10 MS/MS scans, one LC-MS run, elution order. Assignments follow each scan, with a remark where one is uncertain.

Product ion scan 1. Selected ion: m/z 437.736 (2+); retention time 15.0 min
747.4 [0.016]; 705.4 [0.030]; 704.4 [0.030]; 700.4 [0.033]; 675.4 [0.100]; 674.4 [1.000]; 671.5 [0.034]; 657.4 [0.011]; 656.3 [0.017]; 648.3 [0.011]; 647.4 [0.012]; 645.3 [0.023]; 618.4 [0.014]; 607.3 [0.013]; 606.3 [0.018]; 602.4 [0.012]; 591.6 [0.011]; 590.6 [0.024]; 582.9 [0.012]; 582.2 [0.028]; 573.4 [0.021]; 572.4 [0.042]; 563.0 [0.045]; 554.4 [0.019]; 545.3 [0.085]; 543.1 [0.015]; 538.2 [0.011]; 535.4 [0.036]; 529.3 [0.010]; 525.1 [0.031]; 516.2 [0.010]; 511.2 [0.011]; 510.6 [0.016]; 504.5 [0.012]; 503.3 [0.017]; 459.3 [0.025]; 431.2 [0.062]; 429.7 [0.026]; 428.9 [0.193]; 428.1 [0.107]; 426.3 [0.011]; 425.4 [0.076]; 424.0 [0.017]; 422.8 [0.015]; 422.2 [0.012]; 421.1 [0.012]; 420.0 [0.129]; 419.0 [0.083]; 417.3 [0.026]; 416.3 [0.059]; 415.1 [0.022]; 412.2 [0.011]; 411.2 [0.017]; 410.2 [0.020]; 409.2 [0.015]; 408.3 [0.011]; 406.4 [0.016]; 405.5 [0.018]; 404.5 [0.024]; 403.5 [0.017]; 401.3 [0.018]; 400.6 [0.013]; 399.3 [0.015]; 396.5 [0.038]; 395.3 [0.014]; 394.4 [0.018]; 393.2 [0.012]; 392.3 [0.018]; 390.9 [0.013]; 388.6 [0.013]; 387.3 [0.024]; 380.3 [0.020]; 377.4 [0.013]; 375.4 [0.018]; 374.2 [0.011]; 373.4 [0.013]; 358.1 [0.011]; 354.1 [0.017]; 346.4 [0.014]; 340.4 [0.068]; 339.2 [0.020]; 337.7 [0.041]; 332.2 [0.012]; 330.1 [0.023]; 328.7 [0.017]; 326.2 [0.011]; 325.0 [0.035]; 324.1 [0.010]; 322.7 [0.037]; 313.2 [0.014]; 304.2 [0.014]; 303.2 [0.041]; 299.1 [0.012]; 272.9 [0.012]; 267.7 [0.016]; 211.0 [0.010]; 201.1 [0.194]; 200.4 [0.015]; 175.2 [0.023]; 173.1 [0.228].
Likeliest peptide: TVEEIQR
Match probability: 90%
Peak assignments:
y1 175.2
y2 303.2
y3 416.3
y4 545.3
y5 674.4
y5++ 337.7
b2 201.1
b3 330.1
b4 459.3
b5 572.4
b6 700.4
a2 173.1
a4 431.2
parent-H2O++ 428.9
b5 13C 573.4
y5 13C 675.4

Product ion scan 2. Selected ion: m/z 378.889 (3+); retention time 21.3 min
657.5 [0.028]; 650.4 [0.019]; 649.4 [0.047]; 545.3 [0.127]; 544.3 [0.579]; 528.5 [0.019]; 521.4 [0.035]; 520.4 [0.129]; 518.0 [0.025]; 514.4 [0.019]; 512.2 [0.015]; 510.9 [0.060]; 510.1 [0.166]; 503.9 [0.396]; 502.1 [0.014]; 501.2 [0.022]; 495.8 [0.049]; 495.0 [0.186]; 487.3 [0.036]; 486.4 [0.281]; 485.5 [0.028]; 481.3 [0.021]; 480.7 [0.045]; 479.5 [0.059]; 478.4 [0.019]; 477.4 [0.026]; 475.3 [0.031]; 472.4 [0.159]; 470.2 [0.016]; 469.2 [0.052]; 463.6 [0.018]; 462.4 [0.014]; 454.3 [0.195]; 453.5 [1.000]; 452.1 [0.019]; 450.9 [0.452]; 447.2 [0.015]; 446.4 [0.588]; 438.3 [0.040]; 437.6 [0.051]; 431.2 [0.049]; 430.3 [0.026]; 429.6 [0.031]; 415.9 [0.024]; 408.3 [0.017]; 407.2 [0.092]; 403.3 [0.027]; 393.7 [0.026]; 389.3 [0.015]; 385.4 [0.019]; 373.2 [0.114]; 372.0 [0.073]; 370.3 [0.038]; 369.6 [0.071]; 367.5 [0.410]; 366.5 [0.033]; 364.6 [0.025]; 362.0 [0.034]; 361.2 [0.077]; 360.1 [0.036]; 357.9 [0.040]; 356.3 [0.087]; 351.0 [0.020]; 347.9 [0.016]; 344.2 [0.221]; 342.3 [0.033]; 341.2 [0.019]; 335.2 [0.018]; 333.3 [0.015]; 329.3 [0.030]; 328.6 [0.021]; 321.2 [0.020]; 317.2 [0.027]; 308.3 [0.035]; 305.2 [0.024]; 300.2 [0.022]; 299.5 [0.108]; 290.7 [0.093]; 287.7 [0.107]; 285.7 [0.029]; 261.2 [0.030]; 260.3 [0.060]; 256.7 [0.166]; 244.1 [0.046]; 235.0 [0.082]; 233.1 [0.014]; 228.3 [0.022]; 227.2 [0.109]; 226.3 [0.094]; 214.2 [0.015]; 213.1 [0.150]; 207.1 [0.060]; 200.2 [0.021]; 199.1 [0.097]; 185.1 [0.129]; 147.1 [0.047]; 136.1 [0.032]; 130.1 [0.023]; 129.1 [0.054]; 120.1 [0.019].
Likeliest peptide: KDNKELFLK
Match probability: 99%
Peak assignments:
y1 147.1
y2 260.3
y3 407.2
y4 520.4
y5 649.4
y7++ 446.4
y8++ 503.9
b2 244.1
b2-H2O 226.3
b2-NH3 227.2
b8++ or y8-H2O++ 495.0
parent-H2O+++ 373.2
y3 13C 408.3
y4 13C 521.4
y5 13C 650.4

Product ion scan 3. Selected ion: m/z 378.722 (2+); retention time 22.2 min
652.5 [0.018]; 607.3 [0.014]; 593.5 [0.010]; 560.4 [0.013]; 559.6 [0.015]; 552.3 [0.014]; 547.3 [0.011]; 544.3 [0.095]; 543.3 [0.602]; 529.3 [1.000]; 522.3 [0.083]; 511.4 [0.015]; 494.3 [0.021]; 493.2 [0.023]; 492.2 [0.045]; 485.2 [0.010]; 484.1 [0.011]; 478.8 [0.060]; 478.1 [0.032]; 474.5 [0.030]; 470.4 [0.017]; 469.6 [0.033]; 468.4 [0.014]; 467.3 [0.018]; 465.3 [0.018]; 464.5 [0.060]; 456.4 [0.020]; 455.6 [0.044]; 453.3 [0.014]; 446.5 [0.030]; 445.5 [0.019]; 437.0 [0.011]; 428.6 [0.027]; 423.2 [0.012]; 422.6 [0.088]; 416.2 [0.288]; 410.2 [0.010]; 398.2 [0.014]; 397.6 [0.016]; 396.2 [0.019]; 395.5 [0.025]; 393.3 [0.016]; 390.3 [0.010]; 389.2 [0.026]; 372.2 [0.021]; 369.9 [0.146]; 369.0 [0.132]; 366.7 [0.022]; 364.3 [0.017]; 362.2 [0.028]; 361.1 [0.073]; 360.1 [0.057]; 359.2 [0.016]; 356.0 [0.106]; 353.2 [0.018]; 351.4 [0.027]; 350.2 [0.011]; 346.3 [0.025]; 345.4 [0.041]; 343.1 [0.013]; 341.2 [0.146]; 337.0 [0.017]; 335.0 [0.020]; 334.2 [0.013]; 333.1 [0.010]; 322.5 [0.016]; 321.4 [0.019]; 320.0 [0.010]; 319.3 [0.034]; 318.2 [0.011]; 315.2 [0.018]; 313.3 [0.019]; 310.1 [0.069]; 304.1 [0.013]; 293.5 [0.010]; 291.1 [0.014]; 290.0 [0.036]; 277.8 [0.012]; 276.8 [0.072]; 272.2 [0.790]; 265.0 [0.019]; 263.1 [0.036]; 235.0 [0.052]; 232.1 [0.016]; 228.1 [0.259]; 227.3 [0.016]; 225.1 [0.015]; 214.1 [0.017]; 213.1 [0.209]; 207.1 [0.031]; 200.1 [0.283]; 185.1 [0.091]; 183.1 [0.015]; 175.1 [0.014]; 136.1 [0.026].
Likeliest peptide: NILGSPR
Match probability: 85%
Peak assignments:
y2 272.2
y4 416.2
y5 529.3
b2 228.1
a2 200.1
b3 or y3-H2O 341.2
parent-H2O++ 369.9

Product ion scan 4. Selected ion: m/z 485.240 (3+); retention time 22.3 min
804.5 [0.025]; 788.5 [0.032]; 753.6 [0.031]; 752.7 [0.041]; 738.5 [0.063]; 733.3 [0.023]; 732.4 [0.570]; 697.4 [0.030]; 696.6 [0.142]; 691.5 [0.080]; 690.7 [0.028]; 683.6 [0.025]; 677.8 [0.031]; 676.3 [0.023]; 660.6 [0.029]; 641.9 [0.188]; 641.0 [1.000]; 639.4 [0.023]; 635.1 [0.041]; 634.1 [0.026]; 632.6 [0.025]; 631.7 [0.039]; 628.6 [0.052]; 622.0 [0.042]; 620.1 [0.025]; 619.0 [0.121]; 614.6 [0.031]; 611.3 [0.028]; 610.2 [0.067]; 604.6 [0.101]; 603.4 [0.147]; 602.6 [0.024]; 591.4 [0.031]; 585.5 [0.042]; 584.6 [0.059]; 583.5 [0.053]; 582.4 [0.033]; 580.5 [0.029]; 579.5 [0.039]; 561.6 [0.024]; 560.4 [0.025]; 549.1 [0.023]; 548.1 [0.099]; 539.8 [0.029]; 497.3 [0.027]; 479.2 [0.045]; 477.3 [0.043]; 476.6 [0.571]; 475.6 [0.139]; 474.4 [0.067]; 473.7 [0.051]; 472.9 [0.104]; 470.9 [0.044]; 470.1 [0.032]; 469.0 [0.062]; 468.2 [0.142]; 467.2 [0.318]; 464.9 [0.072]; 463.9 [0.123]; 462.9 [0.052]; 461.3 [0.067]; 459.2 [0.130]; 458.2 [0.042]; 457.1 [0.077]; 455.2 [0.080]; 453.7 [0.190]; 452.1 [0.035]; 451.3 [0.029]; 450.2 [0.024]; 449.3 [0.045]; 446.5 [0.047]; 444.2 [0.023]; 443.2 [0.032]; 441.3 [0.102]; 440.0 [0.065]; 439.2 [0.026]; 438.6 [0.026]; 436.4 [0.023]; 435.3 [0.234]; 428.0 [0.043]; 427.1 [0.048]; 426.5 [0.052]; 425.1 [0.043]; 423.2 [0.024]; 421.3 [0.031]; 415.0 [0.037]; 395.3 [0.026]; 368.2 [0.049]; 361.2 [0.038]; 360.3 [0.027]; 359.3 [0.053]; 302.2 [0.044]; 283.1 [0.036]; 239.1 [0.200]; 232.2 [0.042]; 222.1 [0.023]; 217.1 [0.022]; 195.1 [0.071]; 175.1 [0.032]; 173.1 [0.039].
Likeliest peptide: no reliable match

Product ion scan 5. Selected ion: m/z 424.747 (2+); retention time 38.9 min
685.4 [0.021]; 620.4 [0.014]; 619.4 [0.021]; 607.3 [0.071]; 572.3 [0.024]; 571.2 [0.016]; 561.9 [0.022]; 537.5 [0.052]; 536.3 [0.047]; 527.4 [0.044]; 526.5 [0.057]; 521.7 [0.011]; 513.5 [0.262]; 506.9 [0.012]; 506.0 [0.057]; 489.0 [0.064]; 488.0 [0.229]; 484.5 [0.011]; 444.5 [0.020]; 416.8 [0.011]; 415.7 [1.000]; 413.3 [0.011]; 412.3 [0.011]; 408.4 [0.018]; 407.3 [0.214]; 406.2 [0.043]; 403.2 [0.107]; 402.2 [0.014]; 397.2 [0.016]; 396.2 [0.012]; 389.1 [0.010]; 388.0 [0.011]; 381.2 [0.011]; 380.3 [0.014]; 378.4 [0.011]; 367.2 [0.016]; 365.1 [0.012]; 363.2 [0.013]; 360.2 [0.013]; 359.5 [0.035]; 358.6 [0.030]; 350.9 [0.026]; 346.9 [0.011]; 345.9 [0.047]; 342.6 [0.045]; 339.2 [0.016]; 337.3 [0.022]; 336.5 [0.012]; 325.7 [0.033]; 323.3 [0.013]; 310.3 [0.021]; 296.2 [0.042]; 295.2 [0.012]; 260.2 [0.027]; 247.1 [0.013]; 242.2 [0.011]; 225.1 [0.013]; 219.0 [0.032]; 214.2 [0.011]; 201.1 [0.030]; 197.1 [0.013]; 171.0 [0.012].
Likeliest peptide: QIAEFLK
Match probability: 70%
Peak assignments:
y2 260.2
y3 407.3
y4 536.3
y5 607.3
b3-NH3 296.2
b5-NH3 572.3
b6-NH3 685.4
parent-H2O++ 415.7
y3 13C 408.4

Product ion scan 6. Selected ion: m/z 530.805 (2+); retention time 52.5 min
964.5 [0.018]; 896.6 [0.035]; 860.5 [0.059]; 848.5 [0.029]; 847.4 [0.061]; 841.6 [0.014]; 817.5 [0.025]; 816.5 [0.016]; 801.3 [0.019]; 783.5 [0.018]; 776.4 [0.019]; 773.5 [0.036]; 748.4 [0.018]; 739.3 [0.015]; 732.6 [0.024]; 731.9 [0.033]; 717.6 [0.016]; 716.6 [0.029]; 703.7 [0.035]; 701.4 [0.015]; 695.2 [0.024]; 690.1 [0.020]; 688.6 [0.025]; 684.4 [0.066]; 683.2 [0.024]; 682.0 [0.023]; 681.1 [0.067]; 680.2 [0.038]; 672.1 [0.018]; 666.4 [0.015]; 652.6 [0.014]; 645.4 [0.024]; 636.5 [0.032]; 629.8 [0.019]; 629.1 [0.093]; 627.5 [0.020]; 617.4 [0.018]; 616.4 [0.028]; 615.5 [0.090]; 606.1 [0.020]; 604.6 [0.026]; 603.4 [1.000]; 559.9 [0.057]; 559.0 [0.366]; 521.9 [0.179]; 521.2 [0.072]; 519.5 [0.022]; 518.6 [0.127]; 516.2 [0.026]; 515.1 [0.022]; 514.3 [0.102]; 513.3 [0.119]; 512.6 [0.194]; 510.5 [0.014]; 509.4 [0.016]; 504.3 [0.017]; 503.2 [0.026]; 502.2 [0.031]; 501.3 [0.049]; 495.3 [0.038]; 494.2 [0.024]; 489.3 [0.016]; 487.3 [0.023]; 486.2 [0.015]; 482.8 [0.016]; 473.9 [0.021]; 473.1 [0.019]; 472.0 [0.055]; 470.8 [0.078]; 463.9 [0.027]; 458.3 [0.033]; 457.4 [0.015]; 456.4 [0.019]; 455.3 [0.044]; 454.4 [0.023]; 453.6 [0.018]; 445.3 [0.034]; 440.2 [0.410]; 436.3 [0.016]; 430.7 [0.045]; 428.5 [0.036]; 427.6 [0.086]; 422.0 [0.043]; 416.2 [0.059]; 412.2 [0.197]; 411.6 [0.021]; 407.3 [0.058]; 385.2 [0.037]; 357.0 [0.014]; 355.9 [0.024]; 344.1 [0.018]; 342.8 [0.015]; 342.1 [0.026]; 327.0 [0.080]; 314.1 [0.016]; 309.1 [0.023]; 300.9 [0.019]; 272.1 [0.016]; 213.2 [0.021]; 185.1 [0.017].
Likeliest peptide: EASGLPVFLK
Match probability: 80%
Peak assignments:
y3 407.3
y5 603.4
y6 716.6
y7 773.5
y8 860.5
b5 458.3
b4-H2O 327.0
b5-H2O 440.2
b9-H2O 896.6
parent-H2O++ 521.9
y5 13C 604.6
y6 13C 717.6

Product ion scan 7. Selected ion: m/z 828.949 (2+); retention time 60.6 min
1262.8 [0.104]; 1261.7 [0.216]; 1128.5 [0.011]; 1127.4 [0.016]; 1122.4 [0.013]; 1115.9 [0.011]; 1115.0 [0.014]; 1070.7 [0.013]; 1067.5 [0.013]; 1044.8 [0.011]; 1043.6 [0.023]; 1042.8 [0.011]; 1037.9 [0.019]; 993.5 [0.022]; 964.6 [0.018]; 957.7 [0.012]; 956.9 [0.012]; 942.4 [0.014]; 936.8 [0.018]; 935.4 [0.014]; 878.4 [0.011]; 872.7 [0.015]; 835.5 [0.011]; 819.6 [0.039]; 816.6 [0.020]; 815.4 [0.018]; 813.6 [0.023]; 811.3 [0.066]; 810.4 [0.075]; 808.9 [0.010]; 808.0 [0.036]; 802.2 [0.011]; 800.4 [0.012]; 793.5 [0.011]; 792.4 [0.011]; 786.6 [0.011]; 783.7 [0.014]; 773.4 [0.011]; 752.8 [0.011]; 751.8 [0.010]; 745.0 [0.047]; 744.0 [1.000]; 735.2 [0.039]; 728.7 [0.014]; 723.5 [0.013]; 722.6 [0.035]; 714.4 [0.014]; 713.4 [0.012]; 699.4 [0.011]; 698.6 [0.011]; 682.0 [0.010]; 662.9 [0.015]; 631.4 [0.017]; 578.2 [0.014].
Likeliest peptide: GLPQPSLEIGSGGGFLK
Match probability: 90%
Peak assignments:
y8 722.6
y13 1261.7
y15++ 744.0
y8 13C 723.5
y13 13C 1262.8

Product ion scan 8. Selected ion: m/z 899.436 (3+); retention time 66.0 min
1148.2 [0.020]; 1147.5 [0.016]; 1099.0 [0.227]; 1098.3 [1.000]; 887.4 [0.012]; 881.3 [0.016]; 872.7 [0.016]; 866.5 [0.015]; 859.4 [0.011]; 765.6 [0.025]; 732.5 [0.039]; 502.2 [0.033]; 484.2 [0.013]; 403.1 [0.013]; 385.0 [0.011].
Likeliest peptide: SDSLVPANDPSVLFTSAGMNQFKDR
Match probability: 60%
Peak assignments:
y20++ 1098.3
y20+++ 732.5
y21+++ 765.6
b5 502.2

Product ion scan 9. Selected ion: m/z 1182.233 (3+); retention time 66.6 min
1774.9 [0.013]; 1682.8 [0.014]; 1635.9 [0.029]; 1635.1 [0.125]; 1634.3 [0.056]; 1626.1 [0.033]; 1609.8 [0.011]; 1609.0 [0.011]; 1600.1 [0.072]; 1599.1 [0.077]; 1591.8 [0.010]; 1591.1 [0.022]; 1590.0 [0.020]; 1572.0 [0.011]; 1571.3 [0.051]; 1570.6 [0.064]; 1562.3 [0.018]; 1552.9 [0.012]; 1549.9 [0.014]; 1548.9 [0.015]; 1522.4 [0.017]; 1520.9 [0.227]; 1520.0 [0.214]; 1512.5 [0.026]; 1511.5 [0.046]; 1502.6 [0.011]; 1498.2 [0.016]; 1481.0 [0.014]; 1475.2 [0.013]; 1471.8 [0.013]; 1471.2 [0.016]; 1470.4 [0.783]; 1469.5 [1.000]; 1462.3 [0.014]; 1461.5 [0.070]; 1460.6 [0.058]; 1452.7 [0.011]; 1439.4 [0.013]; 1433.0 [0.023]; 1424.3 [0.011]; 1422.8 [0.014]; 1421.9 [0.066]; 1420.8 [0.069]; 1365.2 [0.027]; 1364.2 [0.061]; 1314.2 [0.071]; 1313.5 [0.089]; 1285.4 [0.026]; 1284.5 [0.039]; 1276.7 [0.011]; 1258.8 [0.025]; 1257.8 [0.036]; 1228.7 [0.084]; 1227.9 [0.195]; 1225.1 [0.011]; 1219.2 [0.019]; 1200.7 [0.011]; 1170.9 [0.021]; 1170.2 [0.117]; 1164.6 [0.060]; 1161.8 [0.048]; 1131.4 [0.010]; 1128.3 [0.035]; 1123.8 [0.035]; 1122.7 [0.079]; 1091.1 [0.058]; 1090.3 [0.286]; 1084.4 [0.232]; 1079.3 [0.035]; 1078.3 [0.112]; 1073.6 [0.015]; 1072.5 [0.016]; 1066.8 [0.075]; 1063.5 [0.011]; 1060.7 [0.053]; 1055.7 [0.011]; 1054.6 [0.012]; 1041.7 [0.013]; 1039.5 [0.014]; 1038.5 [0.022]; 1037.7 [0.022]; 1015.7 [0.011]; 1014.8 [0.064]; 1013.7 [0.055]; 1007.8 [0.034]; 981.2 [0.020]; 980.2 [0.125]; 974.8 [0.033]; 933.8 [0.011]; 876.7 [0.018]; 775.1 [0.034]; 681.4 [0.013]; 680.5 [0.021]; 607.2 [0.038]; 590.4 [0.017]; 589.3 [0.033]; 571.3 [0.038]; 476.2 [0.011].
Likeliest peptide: unidentified

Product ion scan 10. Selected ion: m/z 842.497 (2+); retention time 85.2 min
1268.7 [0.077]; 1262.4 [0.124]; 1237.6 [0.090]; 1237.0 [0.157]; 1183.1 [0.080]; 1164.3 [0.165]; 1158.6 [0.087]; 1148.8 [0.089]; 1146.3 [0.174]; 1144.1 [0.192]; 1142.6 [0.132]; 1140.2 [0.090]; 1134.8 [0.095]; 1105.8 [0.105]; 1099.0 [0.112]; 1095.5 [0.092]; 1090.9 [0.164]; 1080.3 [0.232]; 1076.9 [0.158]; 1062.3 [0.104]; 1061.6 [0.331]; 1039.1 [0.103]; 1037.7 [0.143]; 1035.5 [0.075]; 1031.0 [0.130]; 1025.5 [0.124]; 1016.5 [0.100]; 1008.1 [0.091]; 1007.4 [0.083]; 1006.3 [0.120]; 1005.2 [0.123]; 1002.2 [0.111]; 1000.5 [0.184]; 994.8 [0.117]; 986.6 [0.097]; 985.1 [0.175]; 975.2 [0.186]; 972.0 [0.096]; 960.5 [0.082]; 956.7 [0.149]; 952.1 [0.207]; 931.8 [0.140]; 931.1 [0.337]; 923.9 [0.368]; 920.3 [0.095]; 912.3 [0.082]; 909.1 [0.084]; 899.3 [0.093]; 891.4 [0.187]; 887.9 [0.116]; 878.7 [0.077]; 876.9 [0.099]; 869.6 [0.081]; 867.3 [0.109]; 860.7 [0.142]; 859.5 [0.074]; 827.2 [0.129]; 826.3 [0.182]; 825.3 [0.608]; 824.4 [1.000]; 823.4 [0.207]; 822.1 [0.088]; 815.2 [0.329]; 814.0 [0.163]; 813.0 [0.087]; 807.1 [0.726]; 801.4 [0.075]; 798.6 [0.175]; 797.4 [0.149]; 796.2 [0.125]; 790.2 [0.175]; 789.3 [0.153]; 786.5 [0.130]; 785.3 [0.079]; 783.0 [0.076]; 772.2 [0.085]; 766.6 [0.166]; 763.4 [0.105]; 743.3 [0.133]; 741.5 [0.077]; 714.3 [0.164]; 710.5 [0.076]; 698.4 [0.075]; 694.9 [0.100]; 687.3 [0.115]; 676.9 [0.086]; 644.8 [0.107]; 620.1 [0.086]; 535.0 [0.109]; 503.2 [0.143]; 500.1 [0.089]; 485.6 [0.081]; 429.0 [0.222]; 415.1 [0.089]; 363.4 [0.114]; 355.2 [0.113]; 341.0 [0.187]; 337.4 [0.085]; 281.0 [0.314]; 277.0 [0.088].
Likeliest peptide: unassigned

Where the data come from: Recorded for this sample: run type: fraction series; organism: Methanosaeta and Candidatus Velamenicoccus archaeovorus (enrichment culture); material: cells; medium: methanogenic medium with limonene as carbon source; extract: 10 000 S pellet (10kS cells); fraction: gel slice 01. Digestion protease: trypsin. Note that the data were acquired on LTQ Orbitrap Velos with CID fragmentation. Low-resolution MS/MS; allow 0.5 m/z on fragment masses.